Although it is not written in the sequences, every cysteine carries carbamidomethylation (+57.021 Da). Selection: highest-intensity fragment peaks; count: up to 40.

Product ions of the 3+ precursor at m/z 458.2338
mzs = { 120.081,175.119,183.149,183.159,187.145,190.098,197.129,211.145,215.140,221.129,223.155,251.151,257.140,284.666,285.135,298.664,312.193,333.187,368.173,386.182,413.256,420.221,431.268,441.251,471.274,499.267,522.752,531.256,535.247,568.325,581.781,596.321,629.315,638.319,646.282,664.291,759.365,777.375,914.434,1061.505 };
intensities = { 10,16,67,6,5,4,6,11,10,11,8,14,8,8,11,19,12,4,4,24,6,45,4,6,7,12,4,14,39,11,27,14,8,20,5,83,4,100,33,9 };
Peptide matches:
1. PLTFHLEDSSAR (confident, 99%)
Chemical formula: C60H93N17O20
Theoretical neutral mass: 1371.6783 Da
Precursor error: +0.9 ppm
Bond coverage: 10 of 11
Neutral mass: 1371.680 Da
Stretches of unproven order: S10-A11
Annotation:
F immonium: 120.081
y1: 175.119
a2: 183.149
LT-CO internal: 187.145
LT-H2O internal: 197.129
b2: 211.145
LT internal: 215.140
HL-CO internal: 223.155
HL internal: 251.151
FH-CO internal: 257.140
FH internal: 285.135
b5++: 298.664
b3: 312.193
y3: 333.187
TFH-H2O internal: 368.173
TFH internal: 386.182
y4: 420.221
b4-H2O: 441.251
LTFH internal: 499.267
y9++: 531.256
y5: 535.247
a5: 568.325
y10++: 581.781
b5: 596.321
y11-H2O++: 629.315
y11++: 638.319
y6-H2O: 646.282
y6: 664.291
y7-H2O: 759.365
y7: 777.375
y8: 914.434
y9: 1061.505

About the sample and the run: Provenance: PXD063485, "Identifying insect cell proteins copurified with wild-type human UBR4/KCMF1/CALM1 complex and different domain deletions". The specimen is from Trichoplusia ni. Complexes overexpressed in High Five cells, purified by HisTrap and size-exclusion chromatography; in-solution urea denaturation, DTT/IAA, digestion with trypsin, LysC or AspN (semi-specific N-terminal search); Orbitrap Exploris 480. Sample conditions: strain: High Five cells; material: purified recombinant human UBR4/KCMF1/CALM1 complex with copurified insect proteins; extract: HisTrap affinity and size-exclusion purification. The peptides come from proteins digested with Asp-N. Run on Orbitrap Exploris 480, fragmented with HCD.